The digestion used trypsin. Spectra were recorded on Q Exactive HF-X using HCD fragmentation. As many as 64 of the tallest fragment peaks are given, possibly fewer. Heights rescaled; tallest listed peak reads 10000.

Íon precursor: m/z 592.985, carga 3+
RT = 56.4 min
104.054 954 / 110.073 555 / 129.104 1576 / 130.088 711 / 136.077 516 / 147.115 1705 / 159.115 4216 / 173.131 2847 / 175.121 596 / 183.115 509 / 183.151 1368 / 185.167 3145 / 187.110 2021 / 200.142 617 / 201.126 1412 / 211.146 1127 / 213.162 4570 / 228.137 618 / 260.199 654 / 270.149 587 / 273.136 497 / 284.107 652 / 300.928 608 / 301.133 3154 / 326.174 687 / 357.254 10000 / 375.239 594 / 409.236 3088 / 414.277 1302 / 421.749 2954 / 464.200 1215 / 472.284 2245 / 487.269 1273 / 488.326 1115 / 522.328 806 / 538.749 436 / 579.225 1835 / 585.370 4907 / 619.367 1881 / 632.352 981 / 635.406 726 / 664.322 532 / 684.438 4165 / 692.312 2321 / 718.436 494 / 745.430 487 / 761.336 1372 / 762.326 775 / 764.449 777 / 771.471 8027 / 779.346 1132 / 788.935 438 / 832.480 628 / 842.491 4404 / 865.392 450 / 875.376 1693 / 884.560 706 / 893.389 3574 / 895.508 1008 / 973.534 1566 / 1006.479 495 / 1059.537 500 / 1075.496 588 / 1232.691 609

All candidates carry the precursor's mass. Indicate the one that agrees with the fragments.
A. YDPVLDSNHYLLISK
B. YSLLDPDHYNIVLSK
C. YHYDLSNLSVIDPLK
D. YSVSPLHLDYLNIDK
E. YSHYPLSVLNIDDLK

Candidate C. Matched ions (b and y): 1 for A, 3 for B, 15 for C, 1 for D and 2 for E.

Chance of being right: 99%
Interpreted peaks: 110.073 = imm H, 129.104 = y1-18, 130.088 = y1-17, 136.077 = imm Y, 147.115 = y1, 159.115 = internal SV-28, 183.151 = internal PL-28, 185.167 = internal VI-28, 187.110 = internal SV, 200.142 = internal NL-28, 211.146 = internal PL, 213.162 = internal VI, 228.137 = internal NL, 260.199 = y2, 273.136 = a2, 301.133 = b2, 326.174 = internal IDP, 357.254 = y3, 464.200 = b3, 472.284 = y4, 538.749 = b9-17^2, 579.225 = b4, 585.370 = y5, 664.322 = a5, 684.438 = y6, 692.312 = b5, 761.336 = b6-18, 771.471 = y7, 779.346 = b6, 865.392 = a7, 875.376 = b7-18, 884.560 = y8, 893.389 = b7, 1006.479 = b8, 1075.496 = b9-18
Probable co-eluting peptide: SLTDKPFGVNVMLLSR (3+, m/z 593.00): 175.121 = y1, 201.126 = b2, 375.239 = y3, 488.326 = y4, 619.367 = y5, 718.436 = y6, 832.480 = y7, 1232.691 = y11